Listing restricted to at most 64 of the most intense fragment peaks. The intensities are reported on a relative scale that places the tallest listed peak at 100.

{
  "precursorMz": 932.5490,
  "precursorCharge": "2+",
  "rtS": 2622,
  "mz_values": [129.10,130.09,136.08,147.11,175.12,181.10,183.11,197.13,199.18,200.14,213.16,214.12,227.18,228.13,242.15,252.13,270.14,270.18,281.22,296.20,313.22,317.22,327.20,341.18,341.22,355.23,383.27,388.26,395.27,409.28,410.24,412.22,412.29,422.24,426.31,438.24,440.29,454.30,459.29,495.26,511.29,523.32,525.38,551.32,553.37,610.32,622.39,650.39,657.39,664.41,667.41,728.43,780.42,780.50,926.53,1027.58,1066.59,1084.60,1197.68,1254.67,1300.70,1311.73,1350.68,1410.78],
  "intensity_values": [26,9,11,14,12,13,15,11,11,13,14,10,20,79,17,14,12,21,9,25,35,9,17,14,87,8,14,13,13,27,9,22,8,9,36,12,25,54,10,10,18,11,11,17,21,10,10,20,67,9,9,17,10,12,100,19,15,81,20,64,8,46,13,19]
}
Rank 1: AGVLLVNLGTPTAPTAAAVK - 0.99
Mods: none; Species: Aliivibrio salmonicida; Observed mass: 1863.083 Da; Residues whose order the peaks leave open: A1-V3, P11-T12, P14-T15, A18-V19
Matched peaks: 129.10 is y1-H2O; 130.09 is y1-NH3; 147.11 is y1; 199.18 is int. LL-CO; 200.14 is a3; 213.16 is int. VL; 214.12 is int. VN; 227.18 is int. LL; 228.13 is b3; 242.15 is int. AAV; 252.13 is int. PTA-H2O; 270.14 is int. PTA; 270.18 is int. GVL; 313.22 is a4; 317.22 is y3; 327.20 is int. LVN; 341.18 is int. APTA; 341.22 is b4; 383.27 is int. GVLL; 388.26 is y4; 412.22 is int. PTAAA; 426.31 is a5; 440.29 is int. LLVN; 454.30 is b5; 459.29 is y5; 511.29 is int. PTAAAV; 525.38 is a6; 553.37 is b6; 650.39 is b7-NH3; 657.39 is y7; 667.41 is b7; 728.43 is y8; 780.50 is b8; 926.53 is y10; 1027.58 is y11; 1066.59 is y12-H2O; 1084.60 is y12; 1197.68 is y13; 1311.73 is y14; 1410.78 is y15

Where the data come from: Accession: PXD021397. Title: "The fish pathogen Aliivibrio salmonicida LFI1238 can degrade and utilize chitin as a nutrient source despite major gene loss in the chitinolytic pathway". The sample under study is from Aliivibrio salmonicida LFI1238. Recorded for this sample: strain: LFI1238; medium: minimal medium with 1% beta-chitin as sole carbon source; time: mid-exponential phase. Digestion: trypsin. Instrument: Q Exactive, HCD.